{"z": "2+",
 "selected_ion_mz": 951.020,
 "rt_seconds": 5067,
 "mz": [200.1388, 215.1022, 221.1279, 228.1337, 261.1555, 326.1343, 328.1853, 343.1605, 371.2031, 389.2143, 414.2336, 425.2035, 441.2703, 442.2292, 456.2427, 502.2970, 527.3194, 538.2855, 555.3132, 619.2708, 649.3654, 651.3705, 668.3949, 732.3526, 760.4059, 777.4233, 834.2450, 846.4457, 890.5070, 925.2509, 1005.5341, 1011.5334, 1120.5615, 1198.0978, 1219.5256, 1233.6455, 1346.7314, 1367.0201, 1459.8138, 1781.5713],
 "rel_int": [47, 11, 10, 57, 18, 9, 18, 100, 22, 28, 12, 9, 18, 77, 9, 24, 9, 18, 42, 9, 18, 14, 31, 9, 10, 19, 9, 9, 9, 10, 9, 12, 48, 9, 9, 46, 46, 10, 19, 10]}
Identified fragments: y2 at 261.16; y3 at 389.21; y4 at 502.30; y5 at 649.37; y6 at 777.42; y7 at 890.51; y8 at 1005.53; y9 at 1120.56; y10 at 1233.65; y11 at 1346.73; y12 at 1459.81; b2 at 228.13; b3 at 343.16; b4 at 442.23; b5 at 555.31; b6 at 668.39; b9 at 1011.53; y3-H2O at 371.20; b3-NH3 at 326.13; b4-NH3 at 425.20; b5-NH3 at 538.29; b6-NH3 at 651.37; a2 at 200.14; a4 at 414.23; a5 at 527.32; internal DV at 215.10; internal IDV at 328.19; internal IDVL at 441.27
Candidate sequences:
1. NIDVLLIDDIQFIQNK - 99%
Mods: none
Intensity explained: 87%
Bonds covered: 13 of 15
Precursor neutral mass: 1900.025 Da
Order taken from the database: N1-I2, N15-K16

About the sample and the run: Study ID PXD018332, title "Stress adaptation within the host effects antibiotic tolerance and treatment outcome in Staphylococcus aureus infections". The sample analysed here came from Staphylococcus aureus. Recorded for this sample: extract: insoluble protein fraction, trypsin digest. Protein digestion was performed with trypsin. The spectra were recorded on Q Exactive.